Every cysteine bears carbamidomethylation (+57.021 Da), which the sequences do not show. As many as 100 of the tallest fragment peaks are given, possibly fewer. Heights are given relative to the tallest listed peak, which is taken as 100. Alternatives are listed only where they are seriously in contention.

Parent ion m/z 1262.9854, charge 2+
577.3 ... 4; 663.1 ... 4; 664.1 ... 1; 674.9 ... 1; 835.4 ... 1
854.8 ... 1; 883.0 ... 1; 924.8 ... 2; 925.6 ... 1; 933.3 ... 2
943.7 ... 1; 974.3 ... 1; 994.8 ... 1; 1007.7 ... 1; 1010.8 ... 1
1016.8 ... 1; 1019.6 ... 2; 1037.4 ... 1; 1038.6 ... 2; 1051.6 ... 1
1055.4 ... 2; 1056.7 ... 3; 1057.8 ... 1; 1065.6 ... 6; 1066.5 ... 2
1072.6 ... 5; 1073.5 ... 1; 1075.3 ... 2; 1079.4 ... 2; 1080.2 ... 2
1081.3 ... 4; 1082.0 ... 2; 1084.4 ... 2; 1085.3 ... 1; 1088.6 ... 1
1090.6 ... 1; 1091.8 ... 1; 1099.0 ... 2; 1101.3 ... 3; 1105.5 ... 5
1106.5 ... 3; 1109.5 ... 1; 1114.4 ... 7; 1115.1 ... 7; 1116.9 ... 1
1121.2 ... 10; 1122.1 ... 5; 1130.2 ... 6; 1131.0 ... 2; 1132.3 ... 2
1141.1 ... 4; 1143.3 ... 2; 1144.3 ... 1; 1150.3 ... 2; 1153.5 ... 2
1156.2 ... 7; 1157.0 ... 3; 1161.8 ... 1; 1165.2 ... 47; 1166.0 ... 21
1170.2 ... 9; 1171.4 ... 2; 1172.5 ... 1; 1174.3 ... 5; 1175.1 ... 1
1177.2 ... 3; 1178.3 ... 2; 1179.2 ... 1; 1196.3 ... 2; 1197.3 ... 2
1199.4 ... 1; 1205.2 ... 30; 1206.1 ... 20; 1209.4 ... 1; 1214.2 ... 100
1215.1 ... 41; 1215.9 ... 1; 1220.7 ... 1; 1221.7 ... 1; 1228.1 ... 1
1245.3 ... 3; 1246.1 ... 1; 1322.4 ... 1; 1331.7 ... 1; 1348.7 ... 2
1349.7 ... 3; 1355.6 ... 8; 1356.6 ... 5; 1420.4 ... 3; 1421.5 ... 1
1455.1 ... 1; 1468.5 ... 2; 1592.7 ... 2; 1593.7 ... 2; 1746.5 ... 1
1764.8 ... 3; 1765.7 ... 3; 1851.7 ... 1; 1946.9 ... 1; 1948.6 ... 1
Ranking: {"APES(+79.97)DT(+79.97)GDEDQDQERDAVFLK": "99%"}
Mods: phosphorylation on S4 and phosphorylation on T6; Molecular formula: C97H151N27O48P2; Monoisotopic mass: 2523.9680 Da; Mass error: -4.7 ppm; Cleavages seen: 6 of 20; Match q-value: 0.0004; Protein: Erythrocyte membrane protein band 4.1 like 1 (Epb41l1, E9PV14); Taxon: Mus musculus; Measured neutral mass: 2523.956 Da; Residues whose order the peaks leave open: A1-E3, S4-T6, G7-D8, E9-D10, Q11-D12, Q13-D16, A17-K21
Peak annotations: 1214.2 precursor-H3PO4^2, 1170.2 y19-H2O^2, 1114.4 y18^2, 1065.6 y18-H3PO4^2, 1130.2 y19-H3PO4^2, 1105.5 y9, 1141.1 b20-H3PO4^2, 577.3 y5, 663.1 b6-H3PO4, 1764.8 y15, 1177.2 b10, 1106.5 y9 M+1, 1420.4 b12, 1765.7 y15 M+1, 1592.7 y13, 1084.4 b19-H3PO4^2, 1593.7 y13 M+1, 933.3 b8, 1178.3 b10 M+1, 1079.4 b10-H3PO4, 664.1 b6-H3PO4 M+1, 1322.4 b12-H3PO4, 1421.5 b12 M+1

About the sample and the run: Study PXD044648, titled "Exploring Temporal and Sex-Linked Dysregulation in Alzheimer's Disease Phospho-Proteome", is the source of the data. organism=Mus musculus. Experimental condition: material: hippocampus; time: 9 months of age; extract: TiO2-enriched phosphopeptides. Digestion protease: trypsin. Mass spectrometer LTQ Orbitrap Elite, fragmentation CID. MS2 resolution: low (0.5 m/z tolerance).